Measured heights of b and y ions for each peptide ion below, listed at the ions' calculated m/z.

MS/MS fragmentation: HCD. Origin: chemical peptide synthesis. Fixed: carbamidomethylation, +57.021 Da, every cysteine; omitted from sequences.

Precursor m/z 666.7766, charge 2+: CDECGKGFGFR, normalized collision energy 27
(175.119 0.21) y1;
(276.065 0.40) b2;
(322.187 0.06) y2;
(379.209 0.27) y3;
(405.107 0.47) b3;
(464.727 0.26) y8++;
(526.277 0.16) y4;
(529.248 0.73) y9++;
(565.138 0.16) b4;
(583.299 1.00) y5;
(586.761 0.24) y10++;
(622.160 0.05) b5;
(711.394 0.14) y6;
(750.255 0.12) b6;
(768.415 0.67) y7;
(807.276 0.06) b7;
(928.446 0.48) y8;
(954.344 0.11) b8;
(1057.488 0.30) y9;
(1158.434 0.05) b10;
(1172.515 0.06) y10

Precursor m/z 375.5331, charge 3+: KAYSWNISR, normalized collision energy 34
(175.119 0.76) y1;
(188.121 0.01) y3++;
(200.139 0.11) b2;
(262.151 0.53) y2;
(318.661 0.01) b5++;
(338.182 0.01) y5++;
(363.203 0.33) b3;
(375.235 1.00) y3;
(432.224 0.13) b7++;
(450.235 0.13) b4;
(489.278 0.26) y4;
(636.314 0.03) b5;
(675.357 0.01) y5;
(750.357 0.01) b6;
(762.389 0.01) y6

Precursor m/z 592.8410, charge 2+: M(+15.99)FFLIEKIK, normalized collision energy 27
(147.113 0.24) y1;
(260.197 0.13) y2;
(295.111 0.57) b2;
(388.292 0.16) y3;
(442.180 0.60) b3;
(445.789 0.08) y7++;
(517.334 0.30) y4;
(519.323 0.04) y8++;
(555.264 0.17) b4;
(630.419 0.49) y5;
(668.348 0.08) b5;
(743.503 0.68) y6;
(797.390 0.08) b6;
(890.571 1.00) y7;
(925.485 0.04) b7;
(1037.639 0.15) y8;
(1038.569 0.15) b8

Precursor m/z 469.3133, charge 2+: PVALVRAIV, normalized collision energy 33
(118.086 0.01) y1;
(197.128 0.19) b2;
(268.166 0.08) b3;
(318.713 0.02) b6++;
(354.232 0.03) b7++;
(381.250 0.01) b4;
(410.774 0.01) b8++;
(458.309 0.03) y4;
(557.377 0.10) y5;
(670.461 0.15) y6;
(707.456 0.02) b7;
(741.498 1.00) y7;
(820.540 0.01) b8;
(840.567 0.33) y8

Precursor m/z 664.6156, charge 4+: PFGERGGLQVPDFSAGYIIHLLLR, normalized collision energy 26
(175.119 0.03) y1;
(245.128 0.06) b2;
(288.203 0.02) y2;
(294.150 0.01) b5++;
(302.150 0.01) b3;
(326.219 0.04) y5++;
(382.761 0.03) y6++;
(401.287 0.04) y3;
(407.714 0.02) b8++;
(431.193 0.01) b4;
(439.303 0.01) y7++;
(471.743 0.75) b9++;
(514.371 0.05) y4;
(520.834 0.01) y8++;
(521.277 0.70) b10++;
(538.972 0.76) y14+++;
(549.345 0.04) y9++;
(569.804 0.02) b11++;
(571.994 0.05) y15+++;
(584.864 0.04) y10++;
(587.294 0.01) b5;
(627.317 0.03) b12++;
(628.380 0.06) y11++;
(651.430 0.10) y5;
(700.852 0.03) b13++;
(701.337 0.02) b7;
(701.914 0.11) y12++;
(714.697 0.01) b20+++;
(744.367 0.02) b14++;
(752.392 0.02) b21+++;
(759.427 0.08) y13++;
(764.514 0.07) y6;
(779.886 0.01) b15++;
(804.445 0.17) y22+++;
(807.954 1.00) y14++;
(814.421 0.04) b8;
(853.467 0.09) y23+++;
(857.488 0.06) y15++;
(877.598 0.04) y7;
(889.928 0.04) b17++;
(942.479 0.12) b9;
(946.471 0.02) b18++;
(1040.661 0.01) y8;
(1041.548 0.21) b10;
(1097.683 0.03) y9;
(1168.720 0.01) y10;
(1255.752 0.01) y11

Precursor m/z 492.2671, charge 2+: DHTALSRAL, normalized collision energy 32
(132.102 0.01) y1;
(203.139 0.01) y2;
(253.093 1.00) b2;
(354.141 0.14) b3;
(359.240 0.02) y3;
(391.201 0.02) b7++;
(425.178 0.03) b4;
(426.720 0.06) b8++;
(434.754 0.09) y8++;
(446.272 0.12) y4;
(538.262 0.02) b5;
(559.356 0.20) y5;
(630.393 0.57) y6;
(731.441 1.00) y7

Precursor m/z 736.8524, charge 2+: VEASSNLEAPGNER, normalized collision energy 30
(175.119 0.11) y1;
(229.118 0.59) b2;
(300.155 0.22) b3;
(387.187 0.07) b4;
(474.219 0.03) b5;
(475.226 0.07) y4;
(572.279 1.00) y5;
(587.278 0.04) y11++;
(643.316 0.64) y6;
(701.346 0.09) b7;
(772.358 0.75) y7;
(830.389 0.04) b8;
(885.442 0.28) y8;
(999.485 0.22) y9;
(1086.517 0.26) y10;
(1173.549 0.24) y11;
(1244.587 0.21) y12

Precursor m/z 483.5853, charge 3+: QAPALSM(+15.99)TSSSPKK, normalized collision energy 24
(147.113 0.04) y1;
(200.103 0.14) b2;
(230.150 0.01) y4++;
(275.208 0.01) y2;
(297.156 0.01) b3;
(317.182 0.02) y6++;
(367.706 0.03) y7++;
(372.261 0.04) y3;
(441.223 0.06) y8++;
(459.293 0.03) y4;
(481.277 0.02) b5;
(484.740 0.25) y9++;
(541.282 0.12) y10++;
(546.325 0.11) y5;
(568.309 0.02) b6;
(576.800 0.11) y11++;
(625.326 1.00) y12++;
(633.357 0.12) y6;
(651.822 0.01) b13++;
(660.845 0.05) y13++;
(715.344 0.01) b7;
(734.404 0.13) y7;
(881.440 0.02) y8;
(968.472 0.03) y9;
(1081.556 0.01) y10;
(1152.593 0.01) y11

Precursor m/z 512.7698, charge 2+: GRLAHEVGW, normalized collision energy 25
(205.097 0.30) y1;
(214.130 0.02) b2;
(262.119 0.46) y2;
(268.159 0.09) b5++;
(327.214 0.01) b3;
(332.680 0.95) b6++;
(361.187 0.12) y3;
(382.214 1.00) b7++;
(398.251 0.08) b4;
(410.725 0.88) b8++;
(484.259 0.02) y8++;
(490.230 0.03) y4;
(535.310 0.29) b5;
(627.289 0.07) y5;
(664.353 0.42) b6;
(698.326 0.01) y6;
(763.421 0.34) b7;
(820.442 0.18) b8

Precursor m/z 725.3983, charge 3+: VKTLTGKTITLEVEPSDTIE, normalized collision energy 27
(148.060 0.69) y1;
(228.171 0.11) b2;
(261.145 0.37) y2;
(329.218 0.02) b3;
(362.192 0.03) y3;
(442.302 0.04) b4;
(471.803 0.02) b9++;
(522.327 0.04) b10++;
(543.350 0.06) b5;
(578.869 0.05) b11++;
(643.390 0.15) b12++;
(661.304 0.10) y6;
(692.924 0.25) b13++;
(728.466 0.03) b7;
(757.445 0.94) b14++;
(790.346 0.02) y7;
(805.972 0.06) b15++;
(849.488 0.12) b16++;
(907.001 0.51) b17++;
(942.598 0.06) b9;
(957.525 1.00) b18++;
(1014.067 0.14) b19++;
(1043.646 0.02) b10;
(1156.730 0.06) b11;
(1285.773 0.05) b12;
(1384.841 0.08) b13;
(1513.884 0.25) b14